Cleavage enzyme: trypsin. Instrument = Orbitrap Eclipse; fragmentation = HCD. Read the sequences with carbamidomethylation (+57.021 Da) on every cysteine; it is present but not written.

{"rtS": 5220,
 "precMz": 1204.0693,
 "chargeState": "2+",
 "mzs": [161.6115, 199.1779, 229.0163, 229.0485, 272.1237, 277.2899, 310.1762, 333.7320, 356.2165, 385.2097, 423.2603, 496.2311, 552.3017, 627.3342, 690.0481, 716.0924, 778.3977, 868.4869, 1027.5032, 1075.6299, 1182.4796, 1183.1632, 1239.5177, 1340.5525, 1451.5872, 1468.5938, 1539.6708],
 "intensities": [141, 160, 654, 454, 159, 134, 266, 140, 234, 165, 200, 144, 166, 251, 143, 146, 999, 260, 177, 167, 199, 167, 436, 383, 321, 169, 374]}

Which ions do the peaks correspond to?
199.1779 = a2, 272.1237 = internal EAA, 310.1762 = y2, 356.2165 = b3, 385.2097 = internal LEAA, 423.2603 = y3, 552.3017 = y4, 627.3342 = b6, 778.3977 = y6, 1239.5177 = y10, 1451.5872 = y12-NH3, 1539.6708 = y13

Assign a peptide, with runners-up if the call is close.
LLEAAEQLAQTGECDPEEIYK
Estimated probability: 0.99

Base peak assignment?
The peak at m/z 778.3977 belongs to y6, i.e. the last 6 residues (PEEIYK), charge 1+.

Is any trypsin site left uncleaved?
None were missed.

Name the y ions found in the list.
y2, y3, y4, y6, y10 and y13.